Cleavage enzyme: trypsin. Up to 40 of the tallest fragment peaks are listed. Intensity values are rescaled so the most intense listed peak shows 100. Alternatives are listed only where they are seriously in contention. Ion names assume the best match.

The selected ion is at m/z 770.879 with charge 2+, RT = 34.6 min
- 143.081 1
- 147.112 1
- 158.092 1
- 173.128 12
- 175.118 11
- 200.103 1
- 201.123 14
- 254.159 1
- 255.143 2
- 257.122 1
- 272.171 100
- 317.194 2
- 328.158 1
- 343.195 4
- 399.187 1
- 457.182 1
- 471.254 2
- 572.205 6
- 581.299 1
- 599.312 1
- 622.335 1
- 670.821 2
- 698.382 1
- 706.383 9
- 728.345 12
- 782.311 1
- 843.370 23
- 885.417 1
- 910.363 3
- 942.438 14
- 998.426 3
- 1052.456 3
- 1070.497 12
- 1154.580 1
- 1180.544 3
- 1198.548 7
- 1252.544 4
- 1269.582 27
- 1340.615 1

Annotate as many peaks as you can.
- int. AA, 143.081
- y(1)-NH3+, 158.092
- a(2)+, 173.128
- y(1)+, 175.118
- int. AQ, 200.103
- b(2)+, 201.123
- y(2)-H2O+, 254.159
- y(2)-NH3+, 255.143
- int. QQ, 257.122
- y(2)+, 272.171
- int. AQQ, 328.158
- b(4)+, 343.195
- int. N[Deamidated]GFH, 457.182
- b(5)+, 471.254
- b(6)-H2O+, 581.299
- b(6)+, 599.312
- y(12)++, 670.821
- b(7)+, 698.382
- y(6)+, 728.345
- y(7)+, 843.370
- y(8)+, 942.438
- y(9)+, 1070.497
- y(10)-H2O+, 1180.544
- y(10)+, 1198.548
- b(12)-NH3+, 1252.544
- b(12)+, 1269.582

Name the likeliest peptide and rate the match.
SLAAQQVN[Deamidated]GFHDPR (99%)

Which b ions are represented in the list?
b2, b4, b5, b6, b7 and b12.

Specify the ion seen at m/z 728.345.
The signal at m/z 728.345 corresponds to y(6)+, namely the last 6 residues (GFHDPR), charge 1+.

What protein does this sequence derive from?
Uncharacterized protein (At3g45630, A0A654FD35), residues 873 to 886 (other genes whose proteins hold it: 1).

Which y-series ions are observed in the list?
y1, y2, y6, y7, y8, y9, y10 and y12.